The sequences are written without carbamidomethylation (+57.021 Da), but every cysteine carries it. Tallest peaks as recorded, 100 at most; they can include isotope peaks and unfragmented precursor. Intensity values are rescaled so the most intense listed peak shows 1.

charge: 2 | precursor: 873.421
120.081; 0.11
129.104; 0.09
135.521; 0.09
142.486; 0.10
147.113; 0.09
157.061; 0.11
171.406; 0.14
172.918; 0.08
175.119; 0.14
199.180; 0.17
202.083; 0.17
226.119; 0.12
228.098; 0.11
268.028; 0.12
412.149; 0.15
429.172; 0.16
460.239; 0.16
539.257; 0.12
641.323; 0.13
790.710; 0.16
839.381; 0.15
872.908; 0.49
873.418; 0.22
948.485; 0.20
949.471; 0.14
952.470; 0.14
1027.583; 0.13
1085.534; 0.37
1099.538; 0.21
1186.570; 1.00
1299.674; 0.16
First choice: NSSSAISFLNNAYETK
Conf.: 0.90
Mods: none
Calculated mass: 1744.8268 Da
Explained intensity: 44%
Order not fixed by the main ion series: N1-S2, S3-A5, N10-T15
Explained peaks: 1186.57 y10, 873.42 precursor 2+, 1099.54 y9, 202.08 b2, 1299.67 y11, 429.17 b5-H2O, 839.38 y7, 952.47 y8, 641.32 y11-H2O 2+, 120.08 immonium F, 147.11 y1

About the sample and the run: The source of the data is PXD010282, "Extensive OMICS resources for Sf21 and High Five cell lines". Species listed for the study: Spodoptera frugiperda and Trichoplusia ni. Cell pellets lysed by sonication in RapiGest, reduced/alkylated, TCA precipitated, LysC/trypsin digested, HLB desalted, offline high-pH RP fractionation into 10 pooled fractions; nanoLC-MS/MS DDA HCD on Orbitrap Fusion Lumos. Sample conditions: strain: High Five; material: cells; extract: tryptic peptides, high pH reversed-phase prefractionated; method: MaxQuant Andromeda peak list, HCD FTMS. The enzyme used for digestion was trypsin. Fragment m/z values are singly charged equivalents where a charge could be assigned, and as recorded otherwise.